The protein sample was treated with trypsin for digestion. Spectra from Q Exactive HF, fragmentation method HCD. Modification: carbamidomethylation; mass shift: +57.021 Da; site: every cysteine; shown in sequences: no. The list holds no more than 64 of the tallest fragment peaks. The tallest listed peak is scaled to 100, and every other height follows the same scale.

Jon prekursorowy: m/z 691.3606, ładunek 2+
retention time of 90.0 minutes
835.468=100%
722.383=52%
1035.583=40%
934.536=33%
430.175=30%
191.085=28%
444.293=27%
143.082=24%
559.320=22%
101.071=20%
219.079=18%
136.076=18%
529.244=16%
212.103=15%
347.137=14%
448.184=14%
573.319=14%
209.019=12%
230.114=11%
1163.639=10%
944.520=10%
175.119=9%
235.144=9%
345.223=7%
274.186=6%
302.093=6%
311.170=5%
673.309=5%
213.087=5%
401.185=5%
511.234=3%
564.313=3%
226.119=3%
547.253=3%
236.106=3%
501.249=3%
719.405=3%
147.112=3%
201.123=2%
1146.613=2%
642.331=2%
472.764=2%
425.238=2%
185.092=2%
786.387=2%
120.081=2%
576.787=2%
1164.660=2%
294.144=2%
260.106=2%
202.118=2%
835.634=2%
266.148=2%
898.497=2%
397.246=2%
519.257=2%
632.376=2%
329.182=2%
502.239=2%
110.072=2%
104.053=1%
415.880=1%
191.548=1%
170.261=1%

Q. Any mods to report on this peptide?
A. No, nothing to report.

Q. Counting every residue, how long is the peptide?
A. The peptide is 12 residues long.

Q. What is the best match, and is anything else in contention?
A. SMQTVLYDVAVR
Assignment confidence: firm

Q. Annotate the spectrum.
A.
mz,ion
175.119,y1
274.186,y2
345.223,y3
444.293,y4
559.320,y5
722.383,y6
835.468,y7
934.536,y8
1035.583,y9
1163.639,y10
219.079,b2
347.137,b3
448.184,b4
547.253,b5
1146.613,y10-17
573.319,y10-18^2
430.175,b4-18
529.244,b5-18
642.331,b6-18
191.085,a2
519.257,a5
201.123,internal-TV
202.118,internal-QT-28
212.103,internal-QT-18
230.114,internal-QT
260.106,internal-MQ
311.170,internal-QTV-18
329.182,internal-QTV
101.071,imm Q
104.053,imm M
136.076,imm Y

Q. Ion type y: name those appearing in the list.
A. y1, y2, y3, y4, y5, y6, y7, y8, y9 and y10.

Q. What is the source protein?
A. Isoleucine--tRNA ligase (ileS, A0A3Q8CC63, Liquorilactobacillus nagelii), residues 742 to 753; it is shared, with other genes numbering 1.